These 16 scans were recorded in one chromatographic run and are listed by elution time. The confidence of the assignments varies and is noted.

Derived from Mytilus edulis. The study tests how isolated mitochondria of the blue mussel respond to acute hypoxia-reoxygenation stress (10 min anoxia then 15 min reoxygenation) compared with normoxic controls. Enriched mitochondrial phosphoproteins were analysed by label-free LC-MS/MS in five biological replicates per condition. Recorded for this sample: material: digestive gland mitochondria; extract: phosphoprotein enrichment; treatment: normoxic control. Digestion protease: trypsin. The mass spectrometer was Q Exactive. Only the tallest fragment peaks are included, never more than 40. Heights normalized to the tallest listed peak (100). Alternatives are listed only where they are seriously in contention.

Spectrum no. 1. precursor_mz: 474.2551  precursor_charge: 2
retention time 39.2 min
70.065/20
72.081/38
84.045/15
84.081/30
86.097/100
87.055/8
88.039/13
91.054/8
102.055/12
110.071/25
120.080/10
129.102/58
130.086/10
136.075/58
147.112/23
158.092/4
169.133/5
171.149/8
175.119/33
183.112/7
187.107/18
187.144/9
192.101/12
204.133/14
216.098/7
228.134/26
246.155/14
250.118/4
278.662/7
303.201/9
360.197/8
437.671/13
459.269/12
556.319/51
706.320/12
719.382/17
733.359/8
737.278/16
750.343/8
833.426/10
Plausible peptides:
#1 INYPVANR isolated at M+1	0.90
Species: Mytilus edulis; Precursor neutral mass: 946.496 Da (M+1 peak)
Peak labels: 86.097 = immonium L/I, 136.075 = immonium Y, 556.319 = y5, 72.081 = immonium V, 175.119 = y1, 228.134 = b2, 70.065 = immonium P, 719.382 = y6, 459.269 = y4, 833.426 = y7, 87.055 = immonium N, 360.197 = y3, 278.662 = y5++, 158.092 = y1-NH3

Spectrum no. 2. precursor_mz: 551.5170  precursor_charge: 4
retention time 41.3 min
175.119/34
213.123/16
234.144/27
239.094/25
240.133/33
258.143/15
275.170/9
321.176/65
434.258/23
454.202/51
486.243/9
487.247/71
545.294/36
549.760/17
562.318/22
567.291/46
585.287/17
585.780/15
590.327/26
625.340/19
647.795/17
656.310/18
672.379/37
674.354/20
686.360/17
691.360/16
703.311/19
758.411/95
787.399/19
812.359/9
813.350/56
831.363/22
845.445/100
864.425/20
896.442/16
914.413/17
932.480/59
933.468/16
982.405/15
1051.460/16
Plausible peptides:
#1 EADRLMDTHKDQAEQISSK isolated at M+1	0.90
Species: Mytilus edulis; Precursor neutral mass: 2202.039 Da (M+1 peak)
Peak labels: 321.176 = y3, 813.350 = b7-H2O, 454.202 = b4-H2O, 567.291 = y10++, 545.294 = y5-NH3, 234.144 = y2, 434.258 = y4, 831.363 = b7, 562.318 = y5, 647.795 = b11-H2O++, 1051.460 = b9-H2O, 691.360 = y6, 812.359 = b14-NH3++

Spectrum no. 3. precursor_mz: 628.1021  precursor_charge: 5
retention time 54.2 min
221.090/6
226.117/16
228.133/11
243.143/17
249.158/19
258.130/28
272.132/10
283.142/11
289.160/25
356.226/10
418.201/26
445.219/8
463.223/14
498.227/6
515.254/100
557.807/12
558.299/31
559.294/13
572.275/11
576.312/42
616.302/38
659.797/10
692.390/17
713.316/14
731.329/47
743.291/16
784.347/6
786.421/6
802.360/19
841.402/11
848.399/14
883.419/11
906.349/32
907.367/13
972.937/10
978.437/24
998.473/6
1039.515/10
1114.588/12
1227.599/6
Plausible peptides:
#1 GYNKLPYC[+57.0215]NAHYPTTKPTQVADTPENR isolated at M+1	0.70
#2 GYNKLPYC[+57.0215]N[+0.9840]AHYPTTKPTQVADTPENR	0.15
#3 something unlisted	0.15
Species: Mytilus edulis; Precursor neutral mass: 3135.474 Da (M+1 peak)
Peak labels (first sequence): 515.254 = y4, 731.329 = y6, 576.312 = b5, 616.302 = y5, 558.299 = b5-H2O, 258.130 = y4++, 418.201 = y3, 289.160 = y2, 978.437 = b8-H2O, 802.360 = y7, 243.143 = internal NK, 743.291 = internal PYC[+57.0215]NAH, 463.223 = b4, 713.316 = y6-H2O, 883.419 = y8-H2O, 228.133 = internal QV, 356.226 = internal NKL, 659.797 = b11++, 272.132 = y2-NH3, 445.219 = b4-H2O, 784.347 = y7-H2O, 1227.599 = y11, 221.090 = b2, 498.227 = y4-NH3

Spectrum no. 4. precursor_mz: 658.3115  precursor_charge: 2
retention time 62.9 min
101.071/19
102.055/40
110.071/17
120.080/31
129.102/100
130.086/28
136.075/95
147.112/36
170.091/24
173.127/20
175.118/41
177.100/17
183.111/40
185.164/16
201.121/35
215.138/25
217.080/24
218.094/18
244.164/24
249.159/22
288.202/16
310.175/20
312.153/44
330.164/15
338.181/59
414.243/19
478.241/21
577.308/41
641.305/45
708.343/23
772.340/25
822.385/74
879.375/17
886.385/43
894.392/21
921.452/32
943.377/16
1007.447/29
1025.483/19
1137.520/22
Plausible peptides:
#1 ISEVNMYGM[+15.9949]VR isolated at M+1	0.99
Precursor neutral mass: 1314.608 Da (M+1 peak)
Peak labels: 136.075 = immonium Y, 822.385 = y7-CH4SO, 641.305 = y5, 312.153 = b3-H2O, 886.385 = y7, 577.308 = y5-CH4SO, 175.118 = y1, 183.111 = b2-H2O, 102.055 = immonium E, 201.121 = b2, 921.452 = y8-CH4SO, 772.340 = y6, 708.343 = y6-CH4SO, 1137.520 = y10-CH4SO, 894.392 = b8, 478.241 = y4, 173.127 = a2, 414.243 = y4-CH4SO, 330.164 = b3

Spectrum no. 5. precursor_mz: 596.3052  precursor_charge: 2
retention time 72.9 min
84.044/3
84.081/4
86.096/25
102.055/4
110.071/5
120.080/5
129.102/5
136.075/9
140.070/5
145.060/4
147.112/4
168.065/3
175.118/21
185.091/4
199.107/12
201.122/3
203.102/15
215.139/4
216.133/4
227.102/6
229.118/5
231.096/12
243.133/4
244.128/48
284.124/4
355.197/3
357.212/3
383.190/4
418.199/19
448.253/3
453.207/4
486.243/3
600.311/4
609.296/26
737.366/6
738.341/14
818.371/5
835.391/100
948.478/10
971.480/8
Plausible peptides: no confident match
Precursor neutral mass: 1190.596 Da

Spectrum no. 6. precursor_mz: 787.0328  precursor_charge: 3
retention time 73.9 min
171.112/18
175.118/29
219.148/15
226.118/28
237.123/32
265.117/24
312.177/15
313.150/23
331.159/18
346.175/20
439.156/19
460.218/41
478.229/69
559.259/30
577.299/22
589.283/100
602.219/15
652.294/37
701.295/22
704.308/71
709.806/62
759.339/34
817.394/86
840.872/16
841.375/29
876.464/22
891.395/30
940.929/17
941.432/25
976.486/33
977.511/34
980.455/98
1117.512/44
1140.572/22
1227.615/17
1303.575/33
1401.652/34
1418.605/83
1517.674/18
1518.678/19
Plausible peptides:
#1 SDKFVTYVN[+0.9840]GEHYIDYNHR isolated at M+1	0.90
Precursor neutral mass: 2358.077 Da (M+1 peak)
Peak labels: 589.283 = y4, 980.455 = y7, 817.394 = y6, 1418.605 = y11, 704.308 = y5, 478.229 = b4, 709.806 = y11++, 1117.512 = y8, 460.218 = b4-H2O, 652.294 = y10++, 759.339 = y12++, 1303.575 = y10, 237.123 = internal TY-CO, 891.395 = y14++, 559.259 = y8++, 175.118 = y1, 841.375 = y13++ M+1, 941.432 = y15++ M+1, 265.117 = internal TY, 313.150 = b3-H2O, 701.295 = y11-NH3++, 577.299 = b5, 1518.678 = y12 M+1, 439.156 = internal N[+0.9840]GEH, 331.159 = b3, 1517.674 = y12, 940.929 = y15++, 840.872 = y13++, 312.177 = y2

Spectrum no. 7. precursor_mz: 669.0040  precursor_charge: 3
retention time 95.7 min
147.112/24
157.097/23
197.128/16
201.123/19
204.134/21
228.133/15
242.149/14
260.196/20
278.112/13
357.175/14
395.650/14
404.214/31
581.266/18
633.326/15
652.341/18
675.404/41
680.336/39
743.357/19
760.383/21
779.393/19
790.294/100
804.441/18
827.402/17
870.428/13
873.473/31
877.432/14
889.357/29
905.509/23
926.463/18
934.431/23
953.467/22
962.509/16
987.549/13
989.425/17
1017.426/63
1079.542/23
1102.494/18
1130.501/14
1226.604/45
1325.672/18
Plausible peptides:
#1 VGADLSHVFC[+71.0371]TEGASTVIK	0.75
#2 something unlisted	0.25
Precursor neutral mass: 2003.990 Da
Peak labels: 1226.604 = y11, 675.404 = y7, 680.336 = b7, 147.112 = y1, 157.097 = b2, 1079.542 = y10, 953.467 = y18++, 260.196 = y2, 779.393 = b8, 1325.672 = y12, 652.341 = a7, 804.441 = y8, 926.463 = b9, 228.133 = b3, 357.175 = internal GADL

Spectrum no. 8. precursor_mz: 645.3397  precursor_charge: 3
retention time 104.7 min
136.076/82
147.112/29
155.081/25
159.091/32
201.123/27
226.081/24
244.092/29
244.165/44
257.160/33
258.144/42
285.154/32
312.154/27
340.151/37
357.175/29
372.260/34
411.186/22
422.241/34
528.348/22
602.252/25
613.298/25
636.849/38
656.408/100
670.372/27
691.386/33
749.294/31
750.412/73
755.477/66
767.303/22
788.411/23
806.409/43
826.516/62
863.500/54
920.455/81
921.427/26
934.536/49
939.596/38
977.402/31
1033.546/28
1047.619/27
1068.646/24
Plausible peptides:
#1 EALKDLPVFNTWKEDK isolated at M+1	0.45
#2 something unlisted	0.55
Precursor neutral mass: 1932.997 Da (M+1 peak)
Peak labels: 920.455 = y7, 750.412 = b7-NH3, 806.409 = y6, 159.091 = immonium W, 147.112 = y1, 670.372 = b6

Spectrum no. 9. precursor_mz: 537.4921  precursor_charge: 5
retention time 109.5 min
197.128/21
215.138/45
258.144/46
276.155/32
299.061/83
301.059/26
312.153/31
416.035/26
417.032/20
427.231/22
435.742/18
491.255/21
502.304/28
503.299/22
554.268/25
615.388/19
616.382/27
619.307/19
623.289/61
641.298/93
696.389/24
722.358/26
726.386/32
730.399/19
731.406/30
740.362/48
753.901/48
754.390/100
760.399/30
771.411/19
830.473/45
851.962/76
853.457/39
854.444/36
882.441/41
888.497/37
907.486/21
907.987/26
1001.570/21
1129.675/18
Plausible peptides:
#1 VN[+0.9840]GRPGASLQPVDFDKIKEELIEK	0.80
#2 something unlisted	0.20
Precursor neutral mass: 2682.424 Da
Peak labels: 851.962 = y14++, 753.901 = y12++, 740.362 = b8, 258.144 = y2-H2O, 853.457 = b9, 888.497 = y7, 276.155 = y2, 312.153 = internal PVD, 760.399 = y6, 907.987 = y15-NH3++ M+1, 722.358 = b8-H2O, 696.389 = y11++, 427.231 = b9++, 907.486 = y15-NH3++, 491.255 = b10++, 1001.570 = y8, 1129.675 = y9, 435.742 = y7-H2O++

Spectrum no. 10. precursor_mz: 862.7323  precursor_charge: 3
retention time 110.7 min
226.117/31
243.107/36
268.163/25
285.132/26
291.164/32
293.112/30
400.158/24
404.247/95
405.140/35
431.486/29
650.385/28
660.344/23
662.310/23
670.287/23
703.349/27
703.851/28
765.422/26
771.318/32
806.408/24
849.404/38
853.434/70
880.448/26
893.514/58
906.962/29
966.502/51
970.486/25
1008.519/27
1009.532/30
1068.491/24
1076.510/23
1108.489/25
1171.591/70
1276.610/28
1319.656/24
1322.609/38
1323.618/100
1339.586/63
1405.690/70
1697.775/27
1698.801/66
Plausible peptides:
#1 AGNQM[+15.9949]EQIYESFYDKDFVLGSK isolated at M+1	0.75
#2 AGNQM[+15.9949]EQ[+0.9840]IYESFYDKDFVLGSK	0.10
#3 something unlisted	0.15
Species: Mytilus edulis; Precursor neutral mass: 2585.175 Da (M+1 peak)
Peak labels (first sequence): 404.247 = y4, 1171.591 = y10, 1405.690 = y12, 893.514 = y8, 849.404 = y14++, 243.107 = b3, 405.140 = internal QM[+15.9949]E, 291.164 = y3, 650.385 = y6, 703.851 = y12++ M+1, 703.349 = y12++, 1008.519 = y9, 1697.775 = y14

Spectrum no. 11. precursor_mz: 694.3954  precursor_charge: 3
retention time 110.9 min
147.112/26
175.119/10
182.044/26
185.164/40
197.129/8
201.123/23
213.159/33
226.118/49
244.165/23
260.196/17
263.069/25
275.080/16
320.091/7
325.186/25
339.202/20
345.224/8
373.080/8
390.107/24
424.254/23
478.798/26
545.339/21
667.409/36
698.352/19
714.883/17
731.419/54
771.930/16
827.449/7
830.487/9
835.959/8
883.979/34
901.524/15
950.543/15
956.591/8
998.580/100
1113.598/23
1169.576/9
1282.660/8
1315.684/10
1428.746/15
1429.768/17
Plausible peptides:
#1 IVTPQILEDDVRQEAILK isolated at M+1	0.90
Species: Mytilus edulis; Precursor neutral mass: 2080.164 Da (M+1 peak)
Peak labels: 185.164 = a2, 883.979 = y15++, 213.159 = b2, 478.798 = y8++, 147.112 = y1, 339.202 = internal PQI, 260.196 = y2, 714.883 = y12++, 1428.746 = y12, 1315.684 = y11, 956.591 = y8

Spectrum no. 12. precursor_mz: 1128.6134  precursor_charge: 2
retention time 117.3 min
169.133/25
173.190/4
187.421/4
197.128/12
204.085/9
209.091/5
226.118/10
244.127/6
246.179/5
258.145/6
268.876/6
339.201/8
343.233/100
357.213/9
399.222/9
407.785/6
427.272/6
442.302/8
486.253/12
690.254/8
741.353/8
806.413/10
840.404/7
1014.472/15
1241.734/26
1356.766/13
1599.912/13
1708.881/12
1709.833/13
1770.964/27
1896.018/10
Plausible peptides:
#1 DKLEGNELDLGLSNLTTVPVK isolated at M+1	0.90
Species: Mytilus edulis; Precursor neutral mass: 2255.212 Da (M+1 peak)
Peak labels: 343.233 = y3, 1241.734 = y12, 169.133 = internal VP-CO, 1014.472 = b9, 1356.766 = y13, 197.128 = internal VP, 486.253 = b4, 226.118 = b2-H2O, 806.413 = b15++, 399.222 = internal LDLG, 357.213 = b3, 339.201 = b3-H2O, 741.353 = b14-NH3++, 442.302 = y4, 258.145 = internal GLS, 244.127 = b2, 246.179 = y2

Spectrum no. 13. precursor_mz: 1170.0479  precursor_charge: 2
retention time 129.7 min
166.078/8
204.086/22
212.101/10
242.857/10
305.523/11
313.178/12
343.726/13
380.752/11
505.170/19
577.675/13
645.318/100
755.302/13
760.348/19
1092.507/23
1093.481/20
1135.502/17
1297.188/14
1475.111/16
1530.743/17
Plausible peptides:
#1 NQM[+15.9949]DIATTLLEFNADPNAESK isolated at M+1	0.55
#2 something unlisted	0.45
Precursor neutral mass: 2338.081 Da (M+1 peak)
Peak labels: 645.318 = y6, 1092.507 = y10, 505.170 = b4, 760.348 = y7, 1530.743 = y14-H2O, 212.101 = internal PN

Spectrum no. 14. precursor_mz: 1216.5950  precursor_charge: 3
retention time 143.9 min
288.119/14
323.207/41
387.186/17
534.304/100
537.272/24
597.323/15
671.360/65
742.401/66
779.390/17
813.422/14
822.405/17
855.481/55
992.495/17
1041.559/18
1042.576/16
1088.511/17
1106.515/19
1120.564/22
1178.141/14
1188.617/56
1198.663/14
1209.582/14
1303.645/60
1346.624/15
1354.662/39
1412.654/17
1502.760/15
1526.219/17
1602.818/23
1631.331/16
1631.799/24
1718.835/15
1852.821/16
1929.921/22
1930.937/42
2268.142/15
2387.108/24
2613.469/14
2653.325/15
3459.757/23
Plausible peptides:
#1 VTGEPIVEN[+0.9840]PPKPETEPDDWLDFWLAHPVYR	0.85
#2 something unlisted	0.15
Species: Mytilus edulis; Precursor neutral mass: 3646.763 Da
Peak labels: 534.304 = y4, 742.401 = y6, 671.360 = y5, 1303.645 = y10, 1188.617 = y9, 855.481 = y7, 1930.937 = b18, 323.207 = internal PPK, 1354.662 = y22++, 1602.818 = y12, 1929.921 = y15, 1041.559 = y8, 1526.219 = y25++, 387.186 = b4, 1631.331 = y27++, 597.323 = b6, 1718.835 = b16, 288.119 = internal TGE

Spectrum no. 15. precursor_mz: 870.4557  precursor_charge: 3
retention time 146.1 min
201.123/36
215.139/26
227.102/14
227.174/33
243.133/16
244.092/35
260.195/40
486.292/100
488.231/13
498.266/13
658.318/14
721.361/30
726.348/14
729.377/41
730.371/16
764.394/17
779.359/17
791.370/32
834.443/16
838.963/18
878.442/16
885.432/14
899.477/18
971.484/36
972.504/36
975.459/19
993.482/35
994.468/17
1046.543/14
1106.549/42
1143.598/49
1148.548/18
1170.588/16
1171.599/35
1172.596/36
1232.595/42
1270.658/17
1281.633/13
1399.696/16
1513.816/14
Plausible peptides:
#1 KGVDM[+15.9949]MLTTLITGSPFGLGADPELK isolated at M+2	0.45
#2 KGVDMM[+15.9949]LTTLITGSPFGLGADPELK isolated at M+2	0.45
Species: Mytilus edulis; Precursor neutral mass: 2608.345 Da (M+2 peak)
Peak labels (first sequence): 486.292 = y4, 1143.598 = y11, 1106.549 = b10, 729.377 = y7, 260.195 = y2, 244.092 = internal GAD, 993.482 = b9, 791.370 = b7, 975.459 = b9-H2O, 899.477 = y9, 1046.543 = y10, 488.231 = b9-H2O++

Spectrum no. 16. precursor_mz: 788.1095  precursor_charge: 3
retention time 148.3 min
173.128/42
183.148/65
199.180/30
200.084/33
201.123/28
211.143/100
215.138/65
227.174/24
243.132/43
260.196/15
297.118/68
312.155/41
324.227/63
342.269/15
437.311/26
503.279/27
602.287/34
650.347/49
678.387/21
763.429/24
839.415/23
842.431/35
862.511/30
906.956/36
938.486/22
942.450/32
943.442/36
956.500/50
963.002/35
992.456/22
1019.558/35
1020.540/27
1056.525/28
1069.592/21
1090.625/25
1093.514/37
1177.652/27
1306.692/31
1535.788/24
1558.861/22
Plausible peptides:
#1 LPLIIEFTQESAQKIFGGEIK isolated at M+1	0.98
Species: Mytilus edulis; Precursor neutral mass: 2361.307 Da (M+1 peak)
Peak labels: 211.143 = b2, 183.148 = a2, 324.227 = b3, 650.347 = y6, 963.002 = y17++, 1306.692 = y12, 1177.652 = y11, 503.279 = y5, 437.311 = b4, 1090.625 = y10, 1535.788 = y14, 763.429 = y7, 260.196 = y2